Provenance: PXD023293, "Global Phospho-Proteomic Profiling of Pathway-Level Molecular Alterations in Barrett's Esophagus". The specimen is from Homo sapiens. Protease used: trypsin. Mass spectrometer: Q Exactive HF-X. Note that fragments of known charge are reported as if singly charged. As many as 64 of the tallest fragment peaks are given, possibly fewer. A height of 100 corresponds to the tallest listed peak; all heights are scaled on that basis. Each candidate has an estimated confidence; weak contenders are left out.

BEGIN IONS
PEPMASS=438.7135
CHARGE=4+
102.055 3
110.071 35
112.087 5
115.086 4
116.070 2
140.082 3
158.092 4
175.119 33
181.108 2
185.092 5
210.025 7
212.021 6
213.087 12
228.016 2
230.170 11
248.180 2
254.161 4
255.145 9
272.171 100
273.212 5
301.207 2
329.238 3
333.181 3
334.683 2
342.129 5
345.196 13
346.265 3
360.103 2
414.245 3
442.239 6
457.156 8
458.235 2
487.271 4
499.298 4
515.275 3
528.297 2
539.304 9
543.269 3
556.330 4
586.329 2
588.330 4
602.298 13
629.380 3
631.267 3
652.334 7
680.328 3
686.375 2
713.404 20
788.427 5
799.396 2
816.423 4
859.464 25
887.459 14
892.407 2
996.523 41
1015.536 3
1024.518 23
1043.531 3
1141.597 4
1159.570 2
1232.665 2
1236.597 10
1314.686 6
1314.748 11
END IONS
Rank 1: [+229.1629]-DSRPMAHPDEDPR - 0.99
PTMs: a TMT 6/10/11-plex tag on the N-terminus
Molecular formula: C69[13C]4H115N22[15N]O25S
Precursor mass error: -0.6 ppm
Bond coverage: 9 of 12
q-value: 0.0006
Protein match: BRISC complex subunit Abraxas 2 (ABRAXAS2, Q15018)
Location: 396-408
Taxon: Homo sapiens
Measured neutral mass: 1750.825 Da
Residues the ladder does not order: S2-R3, P4-M5, E10-D11
Marked peaks:
175.12,y1 +R
272.17,y2 +P
631.27,y5 +DED
345.20,b1 +[+229.1629]-D
588.33,b3 +SR
816.42,b5 +PM
887.46,b6 +A
1024.52,b7 +H
1236.60,b9 +PD
158.09,y1-NH3
254.16,y2-H2O
255.15,y2-NH3
334.68,b4-NH3^2+
799.40,b5-NH3
788.43,a5
859.46,a6
996.52,a7
185.09,internal-PD-CO
213.09,internal-PD
342.13,internal-PDE
360.10,internal-DED
457.16,internal-PDED
102.06,imm E
110.07,imm H
112.09,imm R-NH3
230.17,cleaved tag